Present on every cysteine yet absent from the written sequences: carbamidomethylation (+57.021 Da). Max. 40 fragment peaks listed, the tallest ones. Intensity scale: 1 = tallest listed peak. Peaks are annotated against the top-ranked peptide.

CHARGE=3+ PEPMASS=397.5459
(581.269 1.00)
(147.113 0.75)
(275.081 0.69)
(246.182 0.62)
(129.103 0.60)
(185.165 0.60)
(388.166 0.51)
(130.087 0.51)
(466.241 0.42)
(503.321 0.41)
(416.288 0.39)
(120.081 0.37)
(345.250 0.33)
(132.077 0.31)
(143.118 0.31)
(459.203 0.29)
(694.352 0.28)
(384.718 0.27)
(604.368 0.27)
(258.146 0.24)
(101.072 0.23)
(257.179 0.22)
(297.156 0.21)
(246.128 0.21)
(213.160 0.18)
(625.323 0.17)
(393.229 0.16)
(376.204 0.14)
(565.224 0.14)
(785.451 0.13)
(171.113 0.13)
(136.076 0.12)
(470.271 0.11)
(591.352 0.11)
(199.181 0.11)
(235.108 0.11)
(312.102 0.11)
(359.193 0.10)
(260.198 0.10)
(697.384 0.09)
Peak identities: 147.113 (y1 +K); 246.182 (y2 +V); 345.250 (y3 +V); 416.288 (y4 +A); 503.321 (y5 +S); 604.368 (y6 +T); 275.081 (b2 +NC); 388.166 (b3 +I); 459.203 (b4 +A); 129.103 (y1-H2O); 130.087 (y1-NH3); 785.451 (y8-H2O); 393.229 (y8-H2O++); 143.118 (int AV-CO); 171.113 (int AV); 258.146 (int SAV); 359.193 (int TSAV); 101.072 (Imm-Q)
Possible peptides: {"NCIAQTSAVVK": "confident, 99%"}
Chemical formula: C49H87N15O17S
Precursor mass error: +2.8 ppm
Matched intensity: 55%
Backbone bonds with an ion: 9 of 10
From protein: Protein MIX23 (MIX23, Q4VC31)
Organism: Homo sapiens
Measured neutral mass: 1189.616 Da
Residues the ladder does not order: N1-C2

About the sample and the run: The material is from Homo sapiens. Sample conditions: material: colorectal tissue, microdissected cells (FFPE); clinical group: cancer. Protein cleavage by trypsin. The method of fragmentation was HCD.